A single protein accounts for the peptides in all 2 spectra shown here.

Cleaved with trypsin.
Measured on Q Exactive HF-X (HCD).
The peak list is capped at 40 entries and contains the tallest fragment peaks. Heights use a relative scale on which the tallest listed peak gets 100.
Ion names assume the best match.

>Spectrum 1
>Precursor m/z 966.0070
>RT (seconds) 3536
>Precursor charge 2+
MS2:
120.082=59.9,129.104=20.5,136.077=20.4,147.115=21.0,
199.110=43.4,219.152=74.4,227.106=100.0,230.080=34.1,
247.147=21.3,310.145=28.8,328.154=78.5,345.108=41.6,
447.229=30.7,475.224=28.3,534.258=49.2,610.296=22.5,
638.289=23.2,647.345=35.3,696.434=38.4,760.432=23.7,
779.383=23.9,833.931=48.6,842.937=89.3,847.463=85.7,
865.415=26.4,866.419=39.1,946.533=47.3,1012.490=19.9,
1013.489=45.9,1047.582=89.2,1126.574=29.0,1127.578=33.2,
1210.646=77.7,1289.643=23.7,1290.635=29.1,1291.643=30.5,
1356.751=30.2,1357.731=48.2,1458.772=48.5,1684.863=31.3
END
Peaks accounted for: 147.115 (y1); 447.229 (y4); 534.258 (y5); 647.345 (y6); 760.432 (y7); 847.463 (y8); 946.533 (y9); 1047.582 (y10); 1210.646 (y11); 1458.772 (y13); 1684.863 (y15); 842.937 (y15^2); 247.147 (b2); 129.104 (y1-H2O); 833.931 (y15-H2O^2); 866.419 (b7-H2O); 219.152 (a2); 199.110 (int. PE-CO); 227.106 (int. PE); 310.145 (int. PET-H2O); 328.154 (int. PET); 475.224 (int. PETF); 638.289 (int. PETFY); 120.082 (Imm-F); 136.077 (Imm-Y)
Sequence: FVPETFYTVSLLSNGEK
P(correct): 99%
Alternatives: none close

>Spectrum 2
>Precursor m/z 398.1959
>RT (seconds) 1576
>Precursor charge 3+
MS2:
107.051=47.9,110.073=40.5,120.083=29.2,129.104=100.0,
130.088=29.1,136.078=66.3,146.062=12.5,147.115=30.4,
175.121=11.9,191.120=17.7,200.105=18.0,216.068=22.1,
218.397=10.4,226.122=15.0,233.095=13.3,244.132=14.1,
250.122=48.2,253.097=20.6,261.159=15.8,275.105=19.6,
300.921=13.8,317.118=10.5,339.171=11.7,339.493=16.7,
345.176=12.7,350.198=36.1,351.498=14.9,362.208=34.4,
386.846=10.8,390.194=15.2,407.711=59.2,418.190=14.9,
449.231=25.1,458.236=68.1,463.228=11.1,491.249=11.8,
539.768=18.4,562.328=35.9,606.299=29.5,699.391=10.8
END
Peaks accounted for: 147.115 (y1); 261.159 (y2); 362.208 (y3); 562.328 (y5); 699.391 (y6); 350.198 (y6^2); 407.711 (y7^2); 458.236 (y8^2); 539.768 (y9^2); 129.104 (y1-H2O); 130.088 (y1-NH3); 244.132 (y2-NH3); 449.231 (y8-H2O^2); 250.122 (a2); 253.097 (int. DH); 110.073 (Imm-H); 136.078 (Imm-Y)
Sequence: NYTDHSLTNK
P(correct): 99%
Alternatives: none close

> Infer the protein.
DNA topoisomerase (RAK27_06545, A0AAW9JPC2, Carnobacterium maltaromaticum).

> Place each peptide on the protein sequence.
FVPETFYTVSLLSNGEK (208-224), NYTDHSLTNK (568-577).

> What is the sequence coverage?
4%, that is 27 of 692 residues.